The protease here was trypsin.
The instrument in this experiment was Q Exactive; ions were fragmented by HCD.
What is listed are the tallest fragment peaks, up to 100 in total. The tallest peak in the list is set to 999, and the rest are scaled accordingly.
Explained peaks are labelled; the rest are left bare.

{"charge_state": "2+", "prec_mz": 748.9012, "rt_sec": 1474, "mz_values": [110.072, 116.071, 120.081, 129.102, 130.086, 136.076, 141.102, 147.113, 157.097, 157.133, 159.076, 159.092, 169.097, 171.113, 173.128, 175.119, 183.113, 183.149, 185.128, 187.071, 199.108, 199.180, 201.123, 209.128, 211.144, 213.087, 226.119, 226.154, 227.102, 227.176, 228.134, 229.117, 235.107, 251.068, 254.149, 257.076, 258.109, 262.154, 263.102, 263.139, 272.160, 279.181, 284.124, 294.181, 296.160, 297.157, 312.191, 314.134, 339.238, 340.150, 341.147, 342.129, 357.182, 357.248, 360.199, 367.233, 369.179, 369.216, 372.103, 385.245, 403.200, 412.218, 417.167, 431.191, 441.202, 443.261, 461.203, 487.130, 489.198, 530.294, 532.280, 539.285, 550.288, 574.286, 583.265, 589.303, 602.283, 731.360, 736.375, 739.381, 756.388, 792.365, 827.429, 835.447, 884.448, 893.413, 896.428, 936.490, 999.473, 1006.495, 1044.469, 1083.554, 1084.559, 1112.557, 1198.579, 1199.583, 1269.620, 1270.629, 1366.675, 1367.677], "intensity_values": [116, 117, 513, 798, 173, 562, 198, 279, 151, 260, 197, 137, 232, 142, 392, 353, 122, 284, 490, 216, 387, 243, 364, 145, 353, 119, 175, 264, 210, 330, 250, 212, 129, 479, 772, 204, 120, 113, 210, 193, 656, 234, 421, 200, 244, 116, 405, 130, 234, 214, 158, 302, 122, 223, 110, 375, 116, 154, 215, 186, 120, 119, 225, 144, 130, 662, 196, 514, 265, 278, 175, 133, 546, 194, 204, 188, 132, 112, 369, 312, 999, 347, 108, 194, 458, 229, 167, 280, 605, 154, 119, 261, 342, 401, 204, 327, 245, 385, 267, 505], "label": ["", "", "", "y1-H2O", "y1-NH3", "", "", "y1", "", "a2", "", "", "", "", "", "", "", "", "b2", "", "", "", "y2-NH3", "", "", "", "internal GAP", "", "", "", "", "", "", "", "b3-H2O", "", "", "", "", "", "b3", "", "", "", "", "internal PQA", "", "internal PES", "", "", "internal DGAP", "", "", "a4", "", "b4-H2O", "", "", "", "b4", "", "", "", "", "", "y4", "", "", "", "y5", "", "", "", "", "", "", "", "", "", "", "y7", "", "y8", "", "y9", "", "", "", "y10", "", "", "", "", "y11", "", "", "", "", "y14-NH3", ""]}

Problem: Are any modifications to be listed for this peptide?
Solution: No, nothing to report.

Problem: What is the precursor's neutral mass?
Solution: The expression (m/z − 1.00728) × 2 evaluates to 1495.788 Da.

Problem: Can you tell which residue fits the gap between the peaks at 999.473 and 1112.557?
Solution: The distance between the peaks is 113.084, which fits the residue mass of leucine or isoleucine (L/I), 113.084.

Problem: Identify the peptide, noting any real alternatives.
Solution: LASIIDGAPESPQAK
Chance of being right: 0.99
Other candidates: -